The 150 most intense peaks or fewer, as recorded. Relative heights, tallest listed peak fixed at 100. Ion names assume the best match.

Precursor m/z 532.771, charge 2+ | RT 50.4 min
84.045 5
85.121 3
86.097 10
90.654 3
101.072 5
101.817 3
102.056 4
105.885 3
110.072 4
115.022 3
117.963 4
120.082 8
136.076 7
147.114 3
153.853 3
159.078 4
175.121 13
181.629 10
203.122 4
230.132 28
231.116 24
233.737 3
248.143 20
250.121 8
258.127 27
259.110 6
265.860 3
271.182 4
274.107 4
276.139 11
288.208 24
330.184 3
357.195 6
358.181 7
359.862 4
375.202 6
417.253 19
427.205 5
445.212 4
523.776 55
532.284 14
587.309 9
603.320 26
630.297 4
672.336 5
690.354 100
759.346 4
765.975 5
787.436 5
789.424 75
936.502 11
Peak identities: 175.12 is y1; 288.21 is y2; 417.25 is y3; 603.32 is y5; 690.35 is y6; 789.42 is y7; 936.50 is y8; 276.14 is b2; 271.18 is y2-NH3; 672.34 is y6-H2O; 258.13 is b2-H2O; 259.11 is b2-NH3; 357.20 is b3-H2O; 358.18 is b3-NH3; 445.21 is b4-NH3; 630.30 is b6-H2O; 759.35 is b7-H2O; 101.07 is a1; 248.14 is a2; 523.78 is precursor-H2O^2; 159.08 is int SA; 274.11 is int SAD; 84.05 is imm(E-H2O); 86.10 is imm(L/I); 102.06 is imm(E); 120.08 is imm(F)
Proposed peptides:
1. QFVSADELR: 99%
Molecular formula: C46H73N13O16; Calculated monoisotopic mass: 1063.5298 Da; Share of listed intensity explained: 73%; Backbone bonds with an ion: 7 of 8; Order not fixed by the main ion series: A5-D6

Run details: The sample material stems from Arabidopsis thaliana. The sample: genotype: DCS2 overexpression (YFP tag); treatment: immunoprecipitation bait DCS2 (YFP tag). The peptides come from proteins digested with trypsin. The measurements used Orbitrap Fusion as the mass spectrometer and HCD for fragmentation.